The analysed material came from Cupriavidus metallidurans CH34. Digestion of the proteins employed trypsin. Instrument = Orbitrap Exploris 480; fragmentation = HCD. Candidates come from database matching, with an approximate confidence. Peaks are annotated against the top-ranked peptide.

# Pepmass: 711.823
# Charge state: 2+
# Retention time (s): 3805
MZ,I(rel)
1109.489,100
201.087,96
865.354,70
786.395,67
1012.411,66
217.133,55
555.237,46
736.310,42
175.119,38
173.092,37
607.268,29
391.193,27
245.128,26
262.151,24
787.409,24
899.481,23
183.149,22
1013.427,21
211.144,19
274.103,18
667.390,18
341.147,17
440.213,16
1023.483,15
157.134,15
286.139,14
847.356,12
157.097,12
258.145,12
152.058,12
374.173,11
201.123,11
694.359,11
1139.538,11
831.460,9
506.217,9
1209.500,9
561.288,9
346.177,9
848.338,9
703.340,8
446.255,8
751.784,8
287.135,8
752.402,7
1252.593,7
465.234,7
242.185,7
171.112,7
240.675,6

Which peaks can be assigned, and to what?
173.092 = a(2); 175.119 = y(1); 183.149 = int. LP-CO; 201.087 = b(2); 211.144 = int. LP; 217.133 = int. PF-CO; 245.128 = int. PF; 262.151 = y(2); 374.173 = int. PFE; 391.193 = y(3); 506.217 = y(4); 555.237 = y(9)²⁺; 607.268 = y(5); 736.310 = y(6); 865.354 = y(7)

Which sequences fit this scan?
AELPFEETDESR [high]